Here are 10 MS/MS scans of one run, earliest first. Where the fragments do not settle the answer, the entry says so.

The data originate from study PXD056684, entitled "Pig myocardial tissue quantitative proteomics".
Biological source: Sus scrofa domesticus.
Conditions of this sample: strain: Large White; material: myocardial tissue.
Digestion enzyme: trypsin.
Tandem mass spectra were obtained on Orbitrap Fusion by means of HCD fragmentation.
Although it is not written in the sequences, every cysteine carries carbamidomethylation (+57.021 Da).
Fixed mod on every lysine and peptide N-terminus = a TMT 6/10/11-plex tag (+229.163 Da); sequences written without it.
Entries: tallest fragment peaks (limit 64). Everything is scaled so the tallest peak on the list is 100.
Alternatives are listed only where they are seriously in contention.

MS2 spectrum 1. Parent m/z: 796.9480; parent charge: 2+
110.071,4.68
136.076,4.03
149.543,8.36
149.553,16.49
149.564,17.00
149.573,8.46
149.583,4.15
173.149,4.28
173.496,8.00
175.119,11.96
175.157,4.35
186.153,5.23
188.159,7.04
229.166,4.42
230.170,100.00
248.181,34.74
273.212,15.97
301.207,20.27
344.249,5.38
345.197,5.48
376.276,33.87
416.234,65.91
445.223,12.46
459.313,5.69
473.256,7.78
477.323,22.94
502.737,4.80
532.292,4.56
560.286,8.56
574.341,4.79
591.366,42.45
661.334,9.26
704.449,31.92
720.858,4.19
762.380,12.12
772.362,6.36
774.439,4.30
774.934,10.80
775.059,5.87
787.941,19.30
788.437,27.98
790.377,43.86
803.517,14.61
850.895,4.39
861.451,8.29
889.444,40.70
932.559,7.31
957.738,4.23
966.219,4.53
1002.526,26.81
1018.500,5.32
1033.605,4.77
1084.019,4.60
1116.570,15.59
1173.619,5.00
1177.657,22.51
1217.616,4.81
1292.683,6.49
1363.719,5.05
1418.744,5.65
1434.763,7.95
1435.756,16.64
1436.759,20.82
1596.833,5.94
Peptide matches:
1. ADGSTEVINTK: 99%
PTMs: only the fixed ones
Calculated mass: 1591.8823 Da
Assigned peaks:
376.276: y1
477.323: y2
591.366: y3
704.449: y4
803.517: y5
932.559: y6
1033.605: y7
1177.657: y9
1292.683: y10
301.207: b1
416.234: b2
473.256: b3
560.286: b4
661.334: b5
790.377: b6
889.444: b7
1002.526: b8
1116.570: b9
1217.616: b10
459.313: y2-H2O
574.341: y3-NH3
772.362: b6-H2O
273.212: a1
532.292: a4
762.380: a6
861.451: a7
787.941: parent-H2O²⁺
788.437: parent-NH3²⁺
230.170: whole tag

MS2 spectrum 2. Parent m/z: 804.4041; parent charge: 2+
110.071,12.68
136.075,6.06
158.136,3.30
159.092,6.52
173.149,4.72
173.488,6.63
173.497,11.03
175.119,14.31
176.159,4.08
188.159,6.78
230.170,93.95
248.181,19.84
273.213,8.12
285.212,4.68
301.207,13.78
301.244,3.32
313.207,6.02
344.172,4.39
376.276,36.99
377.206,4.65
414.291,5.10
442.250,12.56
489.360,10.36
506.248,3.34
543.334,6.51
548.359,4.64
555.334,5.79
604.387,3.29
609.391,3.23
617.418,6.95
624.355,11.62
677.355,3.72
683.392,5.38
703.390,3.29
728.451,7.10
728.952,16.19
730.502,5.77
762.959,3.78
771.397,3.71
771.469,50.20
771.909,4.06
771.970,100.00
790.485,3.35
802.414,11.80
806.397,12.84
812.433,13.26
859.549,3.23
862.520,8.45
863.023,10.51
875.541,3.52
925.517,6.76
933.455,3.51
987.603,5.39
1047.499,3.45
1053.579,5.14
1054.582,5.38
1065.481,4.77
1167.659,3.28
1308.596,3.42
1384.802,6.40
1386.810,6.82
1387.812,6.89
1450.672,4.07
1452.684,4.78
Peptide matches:
1. ALESGDMNTVWR: 90%
PTMs: only the fixed ones
Calculated mass: 1606.7976 Da
Assigned peaks:
175.119: y1
806.397: y6
1065.481: y9
301.207: b1
414.291: b2
543.334: b3
802.414: b6
933.455: b7
1047.499: b8
344.172: y2-NH3
273.213: a1
159.092: imm. W
230.170: whole tag
Likely interfering peptide: M[Oxidation]ELQEIQLK [z=2] - y1 376.276, y2 489.360, b2 506.248, y3 617.418, y4 730.502, y5 859.549, y6 987.603

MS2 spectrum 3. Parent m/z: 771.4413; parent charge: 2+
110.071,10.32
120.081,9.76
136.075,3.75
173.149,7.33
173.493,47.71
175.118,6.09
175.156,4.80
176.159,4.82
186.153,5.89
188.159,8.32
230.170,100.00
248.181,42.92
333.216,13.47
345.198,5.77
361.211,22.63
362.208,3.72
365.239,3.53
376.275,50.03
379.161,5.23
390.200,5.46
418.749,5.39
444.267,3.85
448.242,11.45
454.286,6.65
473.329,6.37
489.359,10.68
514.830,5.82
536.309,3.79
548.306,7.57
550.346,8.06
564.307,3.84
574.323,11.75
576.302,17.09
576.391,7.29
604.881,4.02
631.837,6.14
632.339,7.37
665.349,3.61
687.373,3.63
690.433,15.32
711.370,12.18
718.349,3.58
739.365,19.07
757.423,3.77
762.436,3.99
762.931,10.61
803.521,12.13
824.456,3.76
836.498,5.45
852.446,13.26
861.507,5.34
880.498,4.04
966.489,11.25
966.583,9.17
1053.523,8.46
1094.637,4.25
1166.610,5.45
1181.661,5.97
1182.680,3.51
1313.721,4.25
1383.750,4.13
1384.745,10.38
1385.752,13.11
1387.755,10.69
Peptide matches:
1. MSQYLNSLK: 99%
PTMs: only the fixed ones
Calculated mass: 1540.8689 Da
Assigned peaks:
376.275: y1
489.359: y2
576.391: y3
690.433: y4
803.521: y5
966.583: y6
1094.637: y7
1181.661: y8
361.211: b1
448.242: b2
576.302: b3
739.365: b4
852.446: b5
966.489: b6
1053.523: b7
1166.610: b8
333.216: a1
548.306: a3
711.370: a4
824.456: a5
762.436: parent-H2O²⁺
762.931: parent-NH3²⁺
379.161: internal-SQY
136.075: imm. Y
230.170: whole tag

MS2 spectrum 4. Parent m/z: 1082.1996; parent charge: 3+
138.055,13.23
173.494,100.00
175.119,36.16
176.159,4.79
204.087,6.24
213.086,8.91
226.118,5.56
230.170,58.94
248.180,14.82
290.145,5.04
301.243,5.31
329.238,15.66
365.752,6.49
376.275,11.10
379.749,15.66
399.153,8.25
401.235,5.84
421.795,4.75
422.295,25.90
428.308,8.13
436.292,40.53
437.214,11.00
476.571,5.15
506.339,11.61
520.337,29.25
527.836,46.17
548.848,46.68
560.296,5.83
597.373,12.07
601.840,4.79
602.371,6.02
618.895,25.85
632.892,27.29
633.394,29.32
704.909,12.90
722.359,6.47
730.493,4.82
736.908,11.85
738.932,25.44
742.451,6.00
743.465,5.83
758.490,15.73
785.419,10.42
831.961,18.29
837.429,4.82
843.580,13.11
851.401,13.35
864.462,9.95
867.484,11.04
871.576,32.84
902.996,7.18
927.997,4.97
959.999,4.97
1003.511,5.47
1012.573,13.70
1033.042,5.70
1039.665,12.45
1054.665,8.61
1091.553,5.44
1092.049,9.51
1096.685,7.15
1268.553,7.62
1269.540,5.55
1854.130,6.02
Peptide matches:
1. GNKIPAGPAPDADAAGDSGASDEWVFDR: 99%
PTMs: only the fixed ones
Calculated mass: 3243.5838 Da
Assigned peaks:
175.119: y1
290.145: y2
437.214: y3
722.359: y5
851.401: y6
1268.553: y11
401.235: b2
758.490: b3
379.749: b3²⁺
871.576: b4
436.292: b4²⁺
1039.665: b6
520.337: b6²⁺
1096.685: b7
548.848: b7²⁺
597.373: b8²⁺
632.892: b9²⁺
738.932: b11²⁺
831.961: b13²⁺
867.484: b14²⁺
902.996: b15²⁺
730.493: a3
843.580: a4
213.086: internal-PD
226.118: internal-PAG
399.153: internal-PDAD
230.170: whole tag
633.394: b9²⁺ isotope

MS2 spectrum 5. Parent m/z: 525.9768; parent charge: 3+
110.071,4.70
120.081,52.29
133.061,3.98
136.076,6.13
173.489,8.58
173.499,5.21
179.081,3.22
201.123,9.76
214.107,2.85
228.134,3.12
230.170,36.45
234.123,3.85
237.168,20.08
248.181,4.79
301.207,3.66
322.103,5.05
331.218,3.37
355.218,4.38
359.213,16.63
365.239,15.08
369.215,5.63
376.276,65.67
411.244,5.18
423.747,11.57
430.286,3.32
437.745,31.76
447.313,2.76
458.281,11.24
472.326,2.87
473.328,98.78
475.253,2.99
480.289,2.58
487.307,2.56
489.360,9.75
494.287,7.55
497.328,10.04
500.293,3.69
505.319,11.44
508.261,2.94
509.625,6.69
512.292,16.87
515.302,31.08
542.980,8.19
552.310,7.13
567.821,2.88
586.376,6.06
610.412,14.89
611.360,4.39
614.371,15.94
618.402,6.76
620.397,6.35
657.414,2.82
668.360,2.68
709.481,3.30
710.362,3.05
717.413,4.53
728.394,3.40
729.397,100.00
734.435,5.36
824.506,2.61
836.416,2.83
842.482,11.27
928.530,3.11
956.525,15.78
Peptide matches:
1. EVGVDINFPK: 99%
PTMs: only the fixed ones
Calculated mass: 1574.9074 Da
Assigned peaks:
376.276: y1
473.328: y2
237.168: y2²⁺
620.397: y3
734.435: y4
359.213: b1
458.281: b2
515.302: b3
614.371: b4
729.397: b5
842.482: b6
956.525: b7
717.413: y4-NH3
331.218: a1
430.286: a2
487.307: a3
586.376: a4
928.530: a7
228.134: internal-IN
120.081: imm. F
230.170: whole tag

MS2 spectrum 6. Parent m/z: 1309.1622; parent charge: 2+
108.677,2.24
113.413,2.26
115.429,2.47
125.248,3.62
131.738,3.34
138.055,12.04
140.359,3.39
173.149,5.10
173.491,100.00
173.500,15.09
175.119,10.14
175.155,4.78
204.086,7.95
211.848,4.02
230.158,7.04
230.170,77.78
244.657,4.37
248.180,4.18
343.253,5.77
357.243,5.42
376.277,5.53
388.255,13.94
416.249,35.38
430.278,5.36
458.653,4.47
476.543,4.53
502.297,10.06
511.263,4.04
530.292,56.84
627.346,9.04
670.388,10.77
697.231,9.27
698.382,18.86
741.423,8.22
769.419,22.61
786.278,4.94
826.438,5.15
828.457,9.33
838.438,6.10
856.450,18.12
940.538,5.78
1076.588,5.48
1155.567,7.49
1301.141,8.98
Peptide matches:
1. WNPAASPSDTGEVNFQSGIIAAR: 90%
PTMs: only the fixed ones
Calculated mass: 2616.3135 Da
Assigned peaks:
175.119: y1
430.278: y4
1076.588: y10
416.249: b1
530.292: b2
627.346: b3
698.382: b4
769.419: b5
856.450: b6
1155.567: b9
670.388: y7-NH3
838.438: b6-H2O
388.255: a1
502.297: a2
741.423: a5
828.457: a6
230.170: whole tag

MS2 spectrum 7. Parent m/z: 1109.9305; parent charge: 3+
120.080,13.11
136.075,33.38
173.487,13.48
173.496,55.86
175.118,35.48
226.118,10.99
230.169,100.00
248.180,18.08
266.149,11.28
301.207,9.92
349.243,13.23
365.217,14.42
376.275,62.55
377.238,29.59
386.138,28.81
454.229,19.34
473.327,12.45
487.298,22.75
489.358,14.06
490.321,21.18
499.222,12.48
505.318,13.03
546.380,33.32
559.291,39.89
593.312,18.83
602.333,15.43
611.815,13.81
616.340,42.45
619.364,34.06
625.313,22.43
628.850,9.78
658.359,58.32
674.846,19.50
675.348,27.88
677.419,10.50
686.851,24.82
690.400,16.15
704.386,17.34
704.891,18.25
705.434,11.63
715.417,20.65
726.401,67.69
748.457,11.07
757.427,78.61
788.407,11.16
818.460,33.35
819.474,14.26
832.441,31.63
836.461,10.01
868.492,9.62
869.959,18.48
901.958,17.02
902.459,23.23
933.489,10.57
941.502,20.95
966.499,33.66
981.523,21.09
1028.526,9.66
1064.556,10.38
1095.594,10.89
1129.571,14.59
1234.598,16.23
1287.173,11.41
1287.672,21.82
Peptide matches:
1. FLEAQYLTGGLIEPDTPGRVPLDEALQR: 90%
PTMs: only the fixed ones
Calculated mass: 3326.7713 Da
Assigned peaks:
175.118: y1
487.298: y4
616.340: y5
941.502: y8
726.401: y13²⁺
832.441: y15²⁺
377.238: b1
490.321: b2
619.364: b3
690.400: b4
818.460: b5
981.523: b6
349.243: a1
120.080: imm. F
136.075: imm. Y
230.169: whole tag

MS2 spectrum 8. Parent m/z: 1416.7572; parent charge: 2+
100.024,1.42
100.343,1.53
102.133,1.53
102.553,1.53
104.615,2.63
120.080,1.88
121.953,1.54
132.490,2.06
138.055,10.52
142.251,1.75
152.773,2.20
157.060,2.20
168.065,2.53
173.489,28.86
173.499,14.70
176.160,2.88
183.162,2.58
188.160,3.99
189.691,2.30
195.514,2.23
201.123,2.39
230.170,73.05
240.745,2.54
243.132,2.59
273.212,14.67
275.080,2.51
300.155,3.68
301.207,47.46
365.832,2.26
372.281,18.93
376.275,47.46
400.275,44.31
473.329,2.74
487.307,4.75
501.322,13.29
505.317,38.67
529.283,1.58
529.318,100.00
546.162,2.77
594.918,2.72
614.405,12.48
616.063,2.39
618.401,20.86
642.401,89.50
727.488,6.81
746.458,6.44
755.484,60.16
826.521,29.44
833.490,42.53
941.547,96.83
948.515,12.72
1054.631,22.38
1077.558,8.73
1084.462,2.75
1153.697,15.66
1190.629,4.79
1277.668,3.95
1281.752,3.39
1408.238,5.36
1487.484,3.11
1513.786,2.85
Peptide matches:
1. AVELLADIVQNCSLEDSQIEK: 99%
PTMs: only the fixed ones
Calculated mass: 2831.4992 Da
Assigned peaks:
376.275: y1
505.317: y2
618.401: y3
746.458: y4
833.490: y5
948.515: y6
1077.558: y7
1277.668: y9
301.207: b1
400.275: b2
529.318: b3
642.401: b4
755.484: b5
826.521: b6
941.547: b7
1054.631: b8
1153.697: b9
1281.752: b10
487.307: y2-H2O
273.212: a1
372.281: a2
501.322: a3
614.405: a4
727.488: a5
1408.238: parent-NH3²⁺
201.123: internal-SL
243.132: internal-EL
275.080: internal-NC
300.155: internal-LAD
230.170: whole tag

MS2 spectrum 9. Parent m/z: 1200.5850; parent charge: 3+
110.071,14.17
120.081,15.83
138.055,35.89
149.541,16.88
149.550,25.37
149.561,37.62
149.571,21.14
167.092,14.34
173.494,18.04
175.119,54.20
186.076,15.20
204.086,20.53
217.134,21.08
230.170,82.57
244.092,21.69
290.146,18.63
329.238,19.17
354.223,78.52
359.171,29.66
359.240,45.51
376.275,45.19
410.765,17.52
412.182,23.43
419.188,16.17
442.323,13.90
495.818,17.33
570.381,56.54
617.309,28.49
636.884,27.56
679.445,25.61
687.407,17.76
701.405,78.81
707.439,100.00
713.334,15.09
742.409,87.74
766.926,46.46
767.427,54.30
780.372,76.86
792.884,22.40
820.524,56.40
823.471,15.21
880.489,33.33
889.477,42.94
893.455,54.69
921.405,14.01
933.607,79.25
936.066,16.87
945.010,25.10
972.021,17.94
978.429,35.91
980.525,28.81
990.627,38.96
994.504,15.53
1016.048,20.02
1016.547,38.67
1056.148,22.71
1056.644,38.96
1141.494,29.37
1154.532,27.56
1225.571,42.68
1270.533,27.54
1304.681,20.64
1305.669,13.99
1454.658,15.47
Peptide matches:
1. DGSGAYITCAPFNPTATENVSTNIFPLLEDR: 90%
PTMs: only the fixed ones
Calculated mass: 3598.7453 Da
Assigned peaks:
175.119: y1
290.146: y2
419.188: y3
742.409: y6
889.477: y7
1304.681: y11
617.309: b5
780.372: b6
893.455: b7
994.504: b8
1154.532: b9
1225.571: b10
359.171: internal-PFN
120.081: imm. F
230.170: whole tag
Likely interfering peptide: VLGAHIIGPGAGEMINEAALALEYGASCEDIAR [z=3] - y3 359.240, b2 442.323, b4 570.381, b5 707.439, b6 820.524, y8 921.405, b7 933.607, y9 978.429, b8 990.627, y10 1141.494, y11 1270.533, y13 1454.658

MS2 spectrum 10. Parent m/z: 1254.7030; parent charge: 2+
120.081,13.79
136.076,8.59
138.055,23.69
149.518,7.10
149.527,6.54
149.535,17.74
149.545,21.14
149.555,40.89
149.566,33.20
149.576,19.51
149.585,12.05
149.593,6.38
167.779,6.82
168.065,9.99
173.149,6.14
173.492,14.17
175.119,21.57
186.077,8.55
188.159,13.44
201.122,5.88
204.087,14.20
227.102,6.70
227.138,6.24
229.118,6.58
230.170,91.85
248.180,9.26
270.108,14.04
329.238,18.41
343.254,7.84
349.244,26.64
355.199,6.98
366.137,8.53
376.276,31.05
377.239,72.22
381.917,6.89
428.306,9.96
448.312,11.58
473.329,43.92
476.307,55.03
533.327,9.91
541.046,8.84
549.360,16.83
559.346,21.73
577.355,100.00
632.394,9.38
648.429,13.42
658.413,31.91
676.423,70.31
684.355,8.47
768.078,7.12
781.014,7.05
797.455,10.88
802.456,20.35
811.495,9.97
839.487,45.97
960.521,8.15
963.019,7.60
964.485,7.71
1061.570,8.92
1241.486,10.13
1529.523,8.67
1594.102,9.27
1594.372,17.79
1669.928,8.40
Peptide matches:
1. FVTVYPGDIILTGTPAGVGVFR: 80%
2. FVTVYPGDIILTGTPAVGGVFR: 10%
The peaks leave doubt about the order of one residue pair.
Assigned peaks (best match):
175.119: y1
802.456: y8
960.521: y10
1061.570: y11
1669.928: y17
377.239: b1
476.307: b2
577.355: b3
676.423: b4
839.487: b5
559.346: b3-H2O
658.413: b4-H2O
349.244: a1
448.312: a2
549.360: a3
648.429: a4
811.495: a5
201.122: internal-VT
229.118: internal-DI
270.108: internal-PGD
120.081: imm. F
136.076: imm. Y
230.170: whole tag